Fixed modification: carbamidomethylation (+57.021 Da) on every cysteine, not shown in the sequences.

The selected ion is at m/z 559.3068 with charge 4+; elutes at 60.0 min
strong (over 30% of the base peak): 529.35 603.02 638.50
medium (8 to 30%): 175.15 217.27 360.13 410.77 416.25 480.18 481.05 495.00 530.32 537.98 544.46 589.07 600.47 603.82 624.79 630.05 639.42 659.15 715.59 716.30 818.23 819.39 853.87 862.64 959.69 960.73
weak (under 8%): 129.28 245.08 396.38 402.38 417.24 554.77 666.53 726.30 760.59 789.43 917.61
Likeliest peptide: RRPAEPLPASEAPFDAIGLAR
Reliability: 0.99
Close rivals: none close
Mods: none
Chemical formula: C99H160N30O29
Bond coverage: 11 of 20
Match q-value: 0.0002
Fragment annotation: 603.02 is b11(2+), 638.50 is b12(2+), 529.35 is y5, 416.25 is y4, 715.59 is y7, 862.64 is y8, 410.77 is b7(2+), 175.15 is y1, 818.23 is b15(2+), 853.87 is b16(2+), 959.69 is y9, 495.00 is b9(2+), 600.47 is y6, 960.73 is y9+i, 530.32 is y5+i, 417.24 is y4+i, 129.28 is a1, 917.61 is b8, 760.59 is b14(2+)

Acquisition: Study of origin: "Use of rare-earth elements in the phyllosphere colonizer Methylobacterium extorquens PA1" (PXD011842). Material from Methylorubrum extorquens PA1 was analysed. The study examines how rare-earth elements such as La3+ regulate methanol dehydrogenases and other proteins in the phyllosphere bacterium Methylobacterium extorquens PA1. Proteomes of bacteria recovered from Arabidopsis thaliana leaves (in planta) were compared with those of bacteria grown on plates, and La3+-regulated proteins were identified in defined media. Recorded for this sample: strain: PA1; material: bacterial cells. enzyme=trypsin. The spectra come from Orbitrap Fusion, and fragmentation was by HCD. Fragments were measured at unit resolution, so match them within 0.5 m/z.